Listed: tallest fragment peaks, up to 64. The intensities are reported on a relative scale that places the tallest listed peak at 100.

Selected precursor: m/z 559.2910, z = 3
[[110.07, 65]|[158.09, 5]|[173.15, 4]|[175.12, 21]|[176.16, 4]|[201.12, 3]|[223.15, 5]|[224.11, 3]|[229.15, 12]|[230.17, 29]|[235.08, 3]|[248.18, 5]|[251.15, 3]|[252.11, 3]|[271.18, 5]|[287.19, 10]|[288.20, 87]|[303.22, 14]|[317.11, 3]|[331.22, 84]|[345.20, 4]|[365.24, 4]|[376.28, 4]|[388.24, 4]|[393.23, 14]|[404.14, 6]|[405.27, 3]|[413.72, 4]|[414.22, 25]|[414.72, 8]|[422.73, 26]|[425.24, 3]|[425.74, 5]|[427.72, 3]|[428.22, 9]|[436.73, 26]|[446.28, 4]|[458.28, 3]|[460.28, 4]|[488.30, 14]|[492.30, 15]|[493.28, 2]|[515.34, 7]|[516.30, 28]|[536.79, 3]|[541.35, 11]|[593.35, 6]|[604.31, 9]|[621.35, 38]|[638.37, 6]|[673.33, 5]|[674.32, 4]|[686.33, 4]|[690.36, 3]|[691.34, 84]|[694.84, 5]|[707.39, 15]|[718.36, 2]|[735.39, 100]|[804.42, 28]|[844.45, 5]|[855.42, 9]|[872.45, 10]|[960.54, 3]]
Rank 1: (+229.16)-YVENHISSNDLR
Match confidence: almost certain, 99%
Chemical formula: C69[13C]4H115N20[15N]O24 | Calculated monoisotopic mass: 1674.8528 Da | Error: -1.0 ppm | Intensity explained: 68% | Protein match: Structural maintenance of chromosomes protein 5 (Smc5, Q8CG46) | Species: Mus musculus | Neutral mass: 1674.851 Da
What each peak is: y1 +R = 175.12, y2 +L = 288.20, y5 +SND = 604.31, y6 +S = 691.34, y7 +I = 804.42, b1 +(+229.16)-Y = 393.23, b2 +V = 492.30, b3 +E = 621.35, b4 +N = 735.39, b5 +H = 872.45, b5^2+ = 436.73, b7^2+ +IS = 536.79, b10^2+ +SND = 694.84, y1-NH3 = 158.09, y2-NH3 = 271.18, y6-H2O = 673.33, y6-NH3 = 674.32, b4-NH3 = 718.36, b5-NH3 = 855.42, b5-H2O^2+ = 427.72, b5-NH3^2+ = 428.22, b10-NH3^2+ = 686.33, a1 = 365.24, a3 = 593.35, a4 = 707.39, a5 = 844.45, int(IS) = 201.12, int(HI-CO) = 223.15, int(NH-CO) = 224.11, int(HI) = 251.15, int(NH) = 252.11, int(SND) = 317.11, int(SSND) = 404.14, imm H = 110.07, cleaved tag = 230.17

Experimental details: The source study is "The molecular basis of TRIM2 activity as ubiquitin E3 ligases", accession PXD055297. The study covers Homo sapiens and Mus musculus. The study identifies ubiquitination substrates of the E3 ligase TRIM2 with ubiquitin-specific proximity labelling and TMT proteomics in transfected HEK293-T cells, maps TMEM106B ubiquitination sites and interactors, and profiles the full proteome of wild type versus TRIM2/TRIM3 double knockout mouse stem cell-derived neurons. The sample: method: TMT isobaric labelling, high pH reversed-phase fractionation, nanoLC-MS/MS DDA; fraction: fraction 7. Proteolysis was carried out with trypsin. Fragmented by HCD.